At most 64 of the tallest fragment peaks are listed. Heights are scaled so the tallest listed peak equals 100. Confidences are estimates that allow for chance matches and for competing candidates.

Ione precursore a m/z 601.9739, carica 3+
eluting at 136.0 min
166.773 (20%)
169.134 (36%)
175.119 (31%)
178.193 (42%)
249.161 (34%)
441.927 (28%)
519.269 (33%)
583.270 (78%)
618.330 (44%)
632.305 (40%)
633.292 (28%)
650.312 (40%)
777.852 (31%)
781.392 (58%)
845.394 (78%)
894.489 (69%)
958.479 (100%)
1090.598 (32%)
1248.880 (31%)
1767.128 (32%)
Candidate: SATIYNPVIYVFM[+15.9949]NR
Confidence: strong
Modifications: oxidation on M13
Precursor mass error: -1.5 ppm
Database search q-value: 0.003
Stretches of unproven order: S1-N6, P7-V8, Y10-V11, F12-N14
Marked peaks:
mz,ion
175.12,y1
583.27,y4
845.39,y6
958.48,y7
650.31,b6
519.27,y4-64
781.39,y6-64
1090.60,y9-64
632.31,b6-18
633.29,b6-17

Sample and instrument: Organism of origin: Homo sapiens. The sample: material: retinal pigment epithelium, organelle-enriched fraction; clinical group: early AMD (Minnesota Grading System stage 2). Proteolysis was carried out with trypsin. Analysis was carried out on Orbitrap Fusion Lumos.